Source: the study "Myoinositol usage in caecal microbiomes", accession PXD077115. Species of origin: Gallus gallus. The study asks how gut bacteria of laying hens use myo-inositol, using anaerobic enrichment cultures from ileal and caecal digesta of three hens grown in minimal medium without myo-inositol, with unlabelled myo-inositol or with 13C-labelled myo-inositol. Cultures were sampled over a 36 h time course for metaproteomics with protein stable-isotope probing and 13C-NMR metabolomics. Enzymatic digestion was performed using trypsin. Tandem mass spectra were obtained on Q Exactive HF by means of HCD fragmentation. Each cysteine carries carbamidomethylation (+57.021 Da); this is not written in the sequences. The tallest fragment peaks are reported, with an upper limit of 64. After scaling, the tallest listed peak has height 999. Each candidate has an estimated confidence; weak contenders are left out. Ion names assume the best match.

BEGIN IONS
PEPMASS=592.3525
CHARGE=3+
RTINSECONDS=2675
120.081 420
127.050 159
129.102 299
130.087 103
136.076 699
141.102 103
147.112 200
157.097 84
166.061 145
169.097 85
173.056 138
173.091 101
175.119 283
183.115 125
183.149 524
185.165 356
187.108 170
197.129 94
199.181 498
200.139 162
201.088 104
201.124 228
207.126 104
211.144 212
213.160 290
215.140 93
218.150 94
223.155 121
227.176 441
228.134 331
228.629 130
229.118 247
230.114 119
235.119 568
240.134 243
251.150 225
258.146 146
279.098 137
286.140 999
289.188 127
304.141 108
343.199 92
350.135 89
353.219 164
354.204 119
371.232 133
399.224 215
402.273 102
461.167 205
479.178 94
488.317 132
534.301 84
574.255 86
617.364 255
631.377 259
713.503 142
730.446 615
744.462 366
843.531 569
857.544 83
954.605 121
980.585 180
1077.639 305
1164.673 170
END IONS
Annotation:
175.119,y1+ +R
488.317,y4+ +LVT
617.364,y5+ +E
730.446,y6+ +I
843.531,y7+ +L
980.585,y8+ +H
1077.639,y9+ +P
1164.673,y10+ +S
173.056,b2+ +GD
286.140,b3+ +L
399.224,b4+ +L
258.146,a3+
371.232,a4+
Putative IDs: {"GDLLLVSPHLIELVTR": "99%"}
Elemental formula: C81H139N21O23
Intensity explained: 29%
Bond coverage: 11 of 15
Source protein: Unconventional myosin-Ia (MYO1A, P47807)
Location: 970-985
Protein's organism: Gallus gallus
Neutral mass: 1774.036 Da